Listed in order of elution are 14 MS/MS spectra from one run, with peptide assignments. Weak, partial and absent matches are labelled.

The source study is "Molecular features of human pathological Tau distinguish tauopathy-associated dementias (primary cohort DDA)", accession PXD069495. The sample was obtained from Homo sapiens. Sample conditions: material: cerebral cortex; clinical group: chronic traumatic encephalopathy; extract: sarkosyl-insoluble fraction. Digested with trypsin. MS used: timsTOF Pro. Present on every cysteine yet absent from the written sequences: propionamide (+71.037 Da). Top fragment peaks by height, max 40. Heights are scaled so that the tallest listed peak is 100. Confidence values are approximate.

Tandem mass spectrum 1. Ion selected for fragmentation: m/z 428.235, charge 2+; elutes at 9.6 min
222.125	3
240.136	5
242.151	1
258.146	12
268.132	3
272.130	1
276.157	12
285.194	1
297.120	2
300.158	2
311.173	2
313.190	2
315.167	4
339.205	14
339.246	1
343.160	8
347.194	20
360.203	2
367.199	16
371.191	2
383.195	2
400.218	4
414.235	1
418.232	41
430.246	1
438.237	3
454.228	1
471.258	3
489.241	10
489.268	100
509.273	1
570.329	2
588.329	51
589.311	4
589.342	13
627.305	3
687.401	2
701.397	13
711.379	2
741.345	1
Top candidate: (-18.01)-EGVVAAAEK
Chance of being right: 0.75
Peak annotations:
- y2, 276.157
- y3, 347.194
- y4, 418.232
- y5, 489.268
- y7, 687.401
- b3, 268.132
- b4, 367.199
- b5, 438.237
- b6, 509.273
- y2-H2O, 258.146
- y4-H2O, 400.218
- y5-H2O, 471.258
- y6-H2O, 570.329
- a3, 240.136
- a4, 339.205
- int(VAA), 242.151
- int(VAAA), 313.190
- int(AAAE), 343.160

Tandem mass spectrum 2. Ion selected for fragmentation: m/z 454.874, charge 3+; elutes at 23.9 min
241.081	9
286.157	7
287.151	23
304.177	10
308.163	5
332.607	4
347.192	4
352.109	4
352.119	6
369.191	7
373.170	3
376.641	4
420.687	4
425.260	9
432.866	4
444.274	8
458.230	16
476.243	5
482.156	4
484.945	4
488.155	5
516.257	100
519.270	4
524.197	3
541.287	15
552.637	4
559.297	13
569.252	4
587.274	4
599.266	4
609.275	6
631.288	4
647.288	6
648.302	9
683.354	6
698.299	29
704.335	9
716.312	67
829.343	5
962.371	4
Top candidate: FRPDMEE(-18.01)EEAK
Chance of being right: 0.60
Runners-up: FRPDMEEE(-18.01)EAK (confidence 0.25); FRPDME(-18.01)EEEAK (confidence 0.05)
Peak annotations for the first candidate:
- y3, 347.192
- y4, 476.243
- y5, 587.274
- y6, 716.312
- y8, 962.371
- b2, 304.177
- b4, 516.257
- b5, 647.288
- y4-H2O, 458.230
- y5-H2O, 569.252
- y6-H2O, 698.299
- y7-H2O, 829.343
- y10-H2O^2+, 599.266
- b2-NH3, 287.151
- int(EE(-18.01)), 241.081
- int(RPD), 369.191

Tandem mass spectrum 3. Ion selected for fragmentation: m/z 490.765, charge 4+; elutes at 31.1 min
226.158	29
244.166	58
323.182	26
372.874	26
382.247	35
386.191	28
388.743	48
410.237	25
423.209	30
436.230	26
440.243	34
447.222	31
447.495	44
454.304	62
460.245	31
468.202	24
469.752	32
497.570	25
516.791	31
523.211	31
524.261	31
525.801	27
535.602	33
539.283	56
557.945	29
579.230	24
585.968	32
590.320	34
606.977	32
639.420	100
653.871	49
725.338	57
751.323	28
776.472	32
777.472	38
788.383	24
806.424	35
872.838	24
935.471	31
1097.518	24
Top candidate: GIT(-18.01)GVEDKESWHGKPLPK
Chance of being right: 0.15
Runners-up: GITGVED(-18.01)KESWHGKPLPK (confidence 0.10); GITGVE(-18.01)DKESWHGKPLPK (confidence 0.05)
Peak annotations for the first candidate:
- y2, 244.166
- y4, 454.304
- y6, 639.420
- y7, 776.472
- y7^2+, 388.743
- y11^2+, 653.871
- b5, 410.237
- b6, 539.283
- y9-NH3^2+, 516.791
- b9-H2O^2+, 447.222
- a3, 226.158
- a5, 382.247
- int(HGK), 323.182
- int(SWHG), 468.202

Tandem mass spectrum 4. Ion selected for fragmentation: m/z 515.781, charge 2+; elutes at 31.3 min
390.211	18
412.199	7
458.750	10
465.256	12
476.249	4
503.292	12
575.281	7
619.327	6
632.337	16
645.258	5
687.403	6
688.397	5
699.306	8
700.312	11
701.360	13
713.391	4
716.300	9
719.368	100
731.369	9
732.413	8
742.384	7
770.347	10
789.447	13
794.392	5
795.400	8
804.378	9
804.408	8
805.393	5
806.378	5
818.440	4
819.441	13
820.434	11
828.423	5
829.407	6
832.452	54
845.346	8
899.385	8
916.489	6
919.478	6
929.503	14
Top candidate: TPLSEISQR
Chance of being right: 0.99
Peak annotations:
- y3, 390.211
- y4, 503.292
- y5, 632.337
- y6, 719.368
- y7, 832.452
- y8, 929.503
- y8^2+, 465.256
- y6-H2O, 701.360

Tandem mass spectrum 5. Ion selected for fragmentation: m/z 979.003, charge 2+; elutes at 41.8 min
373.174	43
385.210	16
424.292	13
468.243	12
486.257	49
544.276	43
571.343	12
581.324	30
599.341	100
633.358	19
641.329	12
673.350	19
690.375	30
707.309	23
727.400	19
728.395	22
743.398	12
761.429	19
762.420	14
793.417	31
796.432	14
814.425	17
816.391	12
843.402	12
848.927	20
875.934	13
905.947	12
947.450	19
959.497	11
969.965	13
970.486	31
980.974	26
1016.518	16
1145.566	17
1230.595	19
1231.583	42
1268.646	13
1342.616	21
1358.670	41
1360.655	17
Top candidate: TAAELLQSQGS(-18.01)QAGGSQTLK
Chance of being right: 0.25
Runners-up: TAAELLQS(-18.01)QGSQAGGSQTLK (confidence 0.10)
Peak annotations for the first candidate:
- y6, 633.358
- y7, 690.375
- y8, 761.429
- y13, 1230.595
- y14, 1358.670
- b4, 373.174
- b5, 486.257
- b6, 599.341
- b7, 727.400
- b8, 814.425
- y7-NH3, 673.350
- y8-H2O, 743.398
- y17-NH3^2+, 848.927
- b5-H2O, 468.243
- b6-H2O, 581.324
- b8-H2O, 796.432
- a6, 571.343
- precursor-NH3^2+, 970.486
- int(AAEL), 385.210

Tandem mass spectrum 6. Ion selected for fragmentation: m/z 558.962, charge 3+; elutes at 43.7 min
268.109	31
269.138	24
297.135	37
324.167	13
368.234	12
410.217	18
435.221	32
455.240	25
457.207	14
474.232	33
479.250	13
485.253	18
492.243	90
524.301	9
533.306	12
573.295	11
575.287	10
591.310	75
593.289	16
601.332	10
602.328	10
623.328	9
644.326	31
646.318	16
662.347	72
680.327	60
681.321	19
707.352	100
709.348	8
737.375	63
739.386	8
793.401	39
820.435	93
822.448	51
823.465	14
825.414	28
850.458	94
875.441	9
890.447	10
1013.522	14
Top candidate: VAFHPAGGLYAVGSNSK
Chance of being right: 0.99
Peak annotations:
- y4, 435.221
- y5, 492.243
- y6, 591.310
- y7, 662.347
- y8, 825.414
- b4, 455.240
- b6, 623.328
- b8, 737.375
- b9, 850.458
- b10, 1013.522
- y5-H2O, 474.232
- y6-H2O, 573.295

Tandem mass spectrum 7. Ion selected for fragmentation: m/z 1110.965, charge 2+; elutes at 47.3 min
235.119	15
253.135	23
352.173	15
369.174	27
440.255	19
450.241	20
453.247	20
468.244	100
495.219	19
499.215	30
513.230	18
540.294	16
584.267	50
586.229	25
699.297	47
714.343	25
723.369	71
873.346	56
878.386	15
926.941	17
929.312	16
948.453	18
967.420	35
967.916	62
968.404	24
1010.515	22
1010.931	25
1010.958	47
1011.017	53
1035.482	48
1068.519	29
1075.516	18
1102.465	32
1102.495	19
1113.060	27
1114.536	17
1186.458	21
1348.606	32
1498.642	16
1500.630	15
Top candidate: AESPQADCPSESFSSSSSLPH
Chance of being right: 0.99
Peak annotations:
- y4, 453.247
- y7, 714.343
- y9, 948.453
- y10, 1035.482
- y13, 1348.606
- y18^2+, 967.420
- y19^2+, 1010.931
- b5, 513.230
- b6, 584.267
- b7, 699.297
- b8, 873.346
- b11, 1186.458
- y2-H2O, 235.119
- b5-H2O, 495.219
- precursor-NH3^2+, 1102.465
- int(PQADC), 586.229
- y18^2+ iso1, 967.916

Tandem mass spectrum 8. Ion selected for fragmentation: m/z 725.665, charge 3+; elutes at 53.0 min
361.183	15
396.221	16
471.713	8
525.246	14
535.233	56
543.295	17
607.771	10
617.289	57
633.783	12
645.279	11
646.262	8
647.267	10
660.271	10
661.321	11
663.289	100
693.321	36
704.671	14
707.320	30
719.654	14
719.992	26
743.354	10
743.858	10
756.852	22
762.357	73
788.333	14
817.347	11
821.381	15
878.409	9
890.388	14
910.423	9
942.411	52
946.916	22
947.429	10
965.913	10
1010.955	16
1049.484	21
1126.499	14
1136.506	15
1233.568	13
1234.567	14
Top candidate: GPQLFHM(+15.99)DPSGT(-18.01)FVQCDAR
Chance of being right: 0.85
Peak annotations:
- y3, 361.183
- y4, 535.233
- y5, 663.289
- y6, 762.357
- y9, 1049.484
- y9^2+, 525.246
- y10, 1136.506
- y11, 1233.568
- y11^2+, 617.289
- y15^2+, 890.388
- y17^2+, 1010.955
- b4, 396.221
- b5, 543.295
- b8, 942.411
- b8^2+, 471.713
- b10, 1126.499
- b12^2+, 633.783
- b13^2+, 707.320
- b14^2+, 756.852
- y5-H2O, 645.279
- y5-NH3, 646.262
- precursor-H2O^3+, 719.654
- precursor-NH3^3+, 719.992
- y11 iso1, 1234.567

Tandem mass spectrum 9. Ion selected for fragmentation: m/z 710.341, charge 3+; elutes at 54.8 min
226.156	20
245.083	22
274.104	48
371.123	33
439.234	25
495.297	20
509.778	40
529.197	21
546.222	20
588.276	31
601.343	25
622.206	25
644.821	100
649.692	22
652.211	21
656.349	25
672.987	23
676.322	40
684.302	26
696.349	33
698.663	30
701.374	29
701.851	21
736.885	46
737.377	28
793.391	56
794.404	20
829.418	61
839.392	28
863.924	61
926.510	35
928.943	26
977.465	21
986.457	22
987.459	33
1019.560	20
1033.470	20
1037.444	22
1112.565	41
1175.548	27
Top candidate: SADES(-18.01)GQALLAAGHYASDEVR
Chance of being right: 0.85
Peak annotations:
- y6, 676.322
- y7, 839.392
- y9, 1033.470
- y11, 1175.548
- y11^2+, 588.276
- y12^2+, 644.821
- y14^2+, 736.885
- y16^2+, 829.418
- y17^2+, 863.924
- b3, 274.104
- b6, 529.197
- y19-NH3^2+, 977.465
- int(DES(-18.01)G), 371.123

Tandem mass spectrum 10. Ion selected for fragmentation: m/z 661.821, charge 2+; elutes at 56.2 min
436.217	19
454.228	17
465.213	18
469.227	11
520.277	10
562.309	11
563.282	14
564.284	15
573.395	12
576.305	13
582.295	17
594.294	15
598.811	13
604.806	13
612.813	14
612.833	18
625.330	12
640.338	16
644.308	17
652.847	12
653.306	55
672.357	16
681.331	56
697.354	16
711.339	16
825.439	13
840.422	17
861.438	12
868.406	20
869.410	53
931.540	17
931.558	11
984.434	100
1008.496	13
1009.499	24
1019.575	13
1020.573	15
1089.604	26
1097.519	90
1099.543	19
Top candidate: PQLDSTSFANSR
Chance of being right: 0.90
Peak annotations:
- y5, 594.294
- y6, 681.331
- y8, 869.410
- y9, 984.434
- y10, 1097.519
- b4, 454.228
- b4-H2O, 436.217
- precursor-NH3^2+, 653.306

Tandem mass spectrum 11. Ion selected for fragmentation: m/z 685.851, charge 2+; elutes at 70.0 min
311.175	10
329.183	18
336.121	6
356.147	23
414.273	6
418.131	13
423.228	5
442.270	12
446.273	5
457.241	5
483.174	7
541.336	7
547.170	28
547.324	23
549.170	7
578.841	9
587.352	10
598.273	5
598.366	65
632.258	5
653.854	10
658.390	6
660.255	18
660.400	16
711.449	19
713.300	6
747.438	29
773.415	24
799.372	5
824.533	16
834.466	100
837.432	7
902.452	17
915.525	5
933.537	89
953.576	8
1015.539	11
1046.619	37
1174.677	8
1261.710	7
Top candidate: (+27.99)-EMEELIPLVNR
Chance of being right: 0.40
Peak annotations:
- y5, 598.366
- y6, 711.449
- y7, 824.533
- y8, 953.576
- b3, 418.131
- b4, 547.170
- b5, 660.255
- a5, 632.258

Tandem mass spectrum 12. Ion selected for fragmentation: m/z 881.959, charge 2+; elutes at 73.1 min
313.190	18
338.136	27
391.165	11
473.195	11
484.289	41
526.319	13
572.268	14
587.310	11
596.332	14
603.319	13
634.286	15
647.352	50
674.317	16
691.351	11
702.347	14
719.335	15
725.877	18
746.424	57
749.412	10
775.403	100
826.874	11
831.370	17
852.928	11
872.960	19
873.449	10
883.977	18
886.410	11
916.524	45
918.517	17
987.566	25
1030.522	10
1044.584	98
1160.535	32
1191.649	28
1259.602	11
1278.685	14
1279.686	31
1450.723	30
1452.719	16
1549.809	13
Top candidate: NVVGDSFGAGIVYHLSK
Chance of being right: 0.99
Peak annotations:
- y4, 484.289
- y5, 647.352
- y6, 746.424
- y8, 916.524
- y9, 987.566
- y10, 1044.584
- y11, 1191.649
- y11^2+, 596.332
- y12, 1278.685
- y14, 1450.723
- y14^2+, 725.877
- y15, 1549.809
- y15^2+, 775.403
- b3, 313.190
- b6, 572.268
- b7, 719.335
- b10-H2O, 886.410
- precursor-H2O^2+, 872.960
- precursor-NH3^2+, 873.449

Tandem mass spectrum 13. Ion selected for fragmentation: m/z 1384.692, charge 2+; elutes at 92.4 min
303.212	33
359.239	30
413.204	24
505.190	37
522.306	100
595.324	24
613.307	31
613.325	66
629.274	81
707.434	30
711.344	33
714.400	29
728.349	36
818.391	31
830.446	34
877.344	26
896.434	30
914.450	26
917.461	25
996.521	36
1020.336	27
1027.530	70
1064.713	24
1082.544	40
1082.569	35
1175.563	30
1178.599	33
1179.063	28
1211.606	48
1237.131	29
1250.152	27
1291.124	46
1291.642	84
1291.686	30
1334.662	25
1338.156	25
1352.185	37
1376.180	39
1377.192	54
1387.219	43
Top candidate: VSPETVDSVIM(+15.99)GNVLQ(+0.98)SSSDAIYLAR
Chance of being right: 0.85
Runners-up: VSPETVDSVIM(+15.99)GN(+0.98)VLQSSSDAIYLAR (confidence 0.05)
Peak annotations for the first candidate:
- y3, 359.239
- y4, 522.306
- y10, 1082.544
- y11, 1211.606
- y22^2+, 1178.599
- y24^2+, 1291.642
- b4, 413.204
- b6, 613.325
- b7, 728.349
- b9, 914.450
- b10, 1027.530
- b9-H2O, 896.434
- precursor-NH3^2+, 1376.180

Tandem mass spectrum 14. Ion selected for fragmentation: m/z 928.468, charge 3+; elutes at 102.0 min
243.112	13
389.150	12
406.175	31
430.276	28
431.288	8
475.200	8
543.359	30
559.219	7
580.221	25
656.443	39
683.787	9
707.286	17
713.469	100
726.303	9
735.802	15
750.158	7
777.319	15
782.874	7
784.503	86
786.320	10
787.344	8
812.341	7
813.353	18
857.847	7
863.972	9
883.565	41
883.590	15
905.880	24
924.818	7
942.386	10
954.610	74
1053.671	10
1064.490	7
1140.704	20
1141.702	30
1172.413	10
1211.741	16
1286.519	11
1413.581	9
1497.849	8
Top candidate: NQYCTFNDDIQGTASVAVAGLLAALR picked at isotope +1
Chance of being right: 0.90
Peak annotations:
- y4, 430.276
- y5, 543.359
- y6, 656.443
- y7, 713.469
- y8, 784.503
- y9, 883.565
- y10, 954.610
- y11, 1053.671
- y12, 1140.704
- y13, 1211.741
- y16, 1497.849
- b2, 243.112
- b3, 406.175
- b4, 580.221
- b7, 942.386
- b9, 1172.413
- b11, 1413.581
- b3-NH3, 389.150
- y12 iso1, 1141.702